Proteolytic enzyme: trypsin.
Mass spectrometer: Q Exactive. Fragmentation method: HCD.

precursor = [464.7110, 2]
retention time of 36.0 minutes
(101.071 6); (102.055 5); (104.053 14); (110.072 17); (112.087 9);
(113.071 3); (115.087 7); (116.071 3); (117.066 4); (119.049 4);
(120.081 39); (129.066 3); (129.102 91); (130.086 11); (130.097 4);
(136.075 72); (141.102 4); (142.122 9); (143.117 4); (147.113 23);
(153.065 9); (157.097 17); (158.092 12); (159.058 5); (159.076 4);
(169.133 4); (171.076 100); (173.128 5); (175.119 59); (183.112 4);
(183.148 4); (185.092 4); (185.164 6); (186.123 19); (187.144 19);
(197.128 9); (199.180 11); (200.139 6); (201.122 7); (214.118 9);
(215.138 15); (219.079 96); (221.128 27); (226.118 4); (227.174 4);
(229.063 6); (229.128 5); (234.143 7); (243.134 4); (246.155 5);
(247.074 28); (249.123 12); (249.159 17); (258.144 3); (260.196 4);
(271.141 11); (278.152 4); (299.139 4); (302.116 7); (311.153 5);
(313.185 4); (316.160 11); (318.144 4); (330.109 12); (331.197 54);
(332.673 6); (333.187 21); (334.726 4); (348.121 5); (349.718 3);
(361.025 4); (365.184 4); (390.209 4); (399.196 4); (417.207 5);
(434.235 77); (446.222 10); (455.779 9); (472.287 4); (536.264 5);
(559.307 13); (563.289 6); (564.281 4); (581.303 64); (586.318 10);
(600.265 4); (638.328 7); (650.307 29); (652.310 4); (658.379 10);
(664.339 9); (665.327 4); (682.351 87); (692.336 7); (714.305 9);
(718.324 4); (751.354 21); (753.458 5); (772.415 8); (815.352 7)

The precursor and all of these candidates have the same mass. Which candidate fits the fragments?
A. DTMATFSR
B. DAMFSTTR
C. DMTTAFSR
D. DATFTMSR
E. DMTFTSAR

DMTFTSAR, option E. The b and y ion matches total 3 for A, 1 for B, 5 for C, 1 for D and 8 for E.

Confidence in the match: 99%
Ions assigned:
mz,ion
175.119,y1
246.155,y2
333.187,y3
434.235,y4
581.303,y5
682.351,y6
247.074,b2
348.121,b3
158.092,y1-NH3
229.128,y2-NH3
316.160,y3-NH3
417.207,y4-NH3
563.289,y5-H2O
564.281,y5-NH3
664.339,y6-H2O
665.327,y6-NH3
332.673,y6-H2O 2+
229.063,b2-H2O
330.109,b3-H2O
219.079,a2
104.053,imm(M)
112.087,imm(R-NH3)
120.081,imm(F)